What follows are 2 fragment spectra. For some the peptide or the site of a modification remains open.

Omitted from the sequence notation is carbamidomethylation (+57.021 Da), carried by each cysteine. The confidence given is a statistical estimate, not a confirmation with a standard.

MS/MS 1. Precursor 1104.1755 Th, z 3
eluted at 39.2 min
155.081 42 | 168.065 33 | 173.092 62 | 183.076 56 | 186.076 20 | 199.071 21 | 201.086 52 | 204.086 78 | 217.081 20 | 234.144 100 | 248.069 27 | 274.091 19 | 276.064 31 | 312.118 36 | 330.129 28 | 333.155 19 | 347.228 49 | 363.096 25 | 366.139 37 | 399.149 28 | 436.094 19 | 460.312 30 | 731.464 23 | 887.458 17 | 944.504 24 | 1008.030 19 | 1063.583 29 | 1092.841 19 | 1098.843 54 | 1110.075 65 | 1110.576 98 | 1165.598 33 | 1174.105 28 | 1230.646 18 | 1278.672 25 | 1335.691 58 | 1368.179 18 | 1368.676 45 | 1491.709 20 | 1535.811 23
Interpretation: not identified

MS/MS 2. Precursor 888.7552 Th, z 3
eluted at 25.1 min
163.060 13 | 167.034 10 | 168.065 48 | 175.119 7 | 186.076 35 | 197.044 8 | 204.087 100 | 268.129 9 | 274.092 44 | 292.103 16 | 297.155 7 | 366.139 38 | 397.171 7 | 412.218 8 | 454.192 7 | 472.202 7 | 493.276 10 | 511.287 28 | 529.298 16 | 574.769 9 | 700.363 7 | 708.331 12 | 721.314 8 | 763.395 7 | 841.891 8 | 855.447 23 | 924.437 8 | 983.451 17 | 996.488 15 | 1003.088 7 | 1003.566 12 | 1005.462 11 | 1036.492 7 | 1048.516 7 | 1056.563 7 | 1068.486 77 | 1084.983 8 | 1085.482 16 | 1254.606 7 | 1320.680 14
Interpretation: not identified

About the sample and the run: Proteolysis was carried out with trypsin. Spectra were acquired by HCD fragmentation.